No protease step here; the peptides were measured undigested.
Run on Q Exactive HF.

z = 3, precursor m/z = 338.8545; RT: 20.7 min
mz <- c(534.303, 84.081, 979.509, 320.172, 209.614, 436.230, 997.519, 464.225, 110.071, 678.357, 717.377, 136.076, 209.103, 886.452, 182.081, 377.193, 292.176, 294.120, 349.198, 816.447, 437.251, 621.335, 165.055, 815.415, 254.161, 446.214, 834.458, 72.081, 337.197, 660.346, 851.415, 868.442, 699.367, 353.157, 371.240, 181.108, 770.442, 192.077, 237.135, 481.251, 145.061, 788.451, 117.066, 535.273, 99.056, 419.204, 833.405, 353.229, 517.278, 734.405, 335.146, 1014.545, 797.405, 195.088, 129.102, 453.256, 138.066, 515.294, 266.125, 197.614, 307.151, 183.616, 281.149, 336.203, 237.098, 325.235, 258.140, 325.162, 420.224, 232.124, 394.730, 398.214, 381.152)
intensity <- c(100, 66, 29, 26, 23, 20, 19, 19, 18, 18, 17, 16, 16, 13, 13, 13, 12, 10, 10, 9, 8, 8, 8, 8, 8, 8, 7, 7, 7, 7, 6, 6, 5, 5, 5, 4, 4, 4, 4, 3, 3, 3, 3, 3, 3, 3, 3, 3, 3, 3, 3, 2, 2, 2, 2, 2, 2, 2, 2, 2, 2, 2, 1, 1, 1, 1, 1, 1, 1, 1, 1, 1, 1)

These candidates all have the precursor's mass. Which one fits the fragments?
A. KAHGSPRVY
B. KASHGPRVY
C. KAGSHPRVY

KAHGSPRVY, choice A. Compare the matched b and y ions: 12 for A, 8 for B and 8 for C.

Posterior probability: 0.99
Fragment annotation: immonium V 72.081, immonium K-NH3 84.081, immonium H 110.071, internal GS-CO 117.066, immonium Y 136.076, internal GS 145.061, internal AH-CO 181.108, y_1 182.081, internal HG 195.088, b_4^2+ 197.614, internal AH 209.103, b_5-H2O^2+ 232.124, internal PR 254.161, internal AHG 266.125, y_2 281.149, b_3-NH3 320.172, b_3 337.197, internal AHGS 353.157, internal PRV 353.229, b_4-NH3 377.193, internal GSPR 398.214, y_3-NH3 420.224, y_3 437.251, a_5 453.256, b_5-NH3 464.225, b_5 481.251, y_4-NH3 517.278, y_4 534.303, y_5 621.335, y_6-H2O 660.346, y_6 678.357, b_7-NH3 717.377, b_7 734.405, y_7-H2O 797.405, y_7 815.415, b_8-NH3 816.447, y_8-H2O 868.442, y_8 886.452, p 1014.545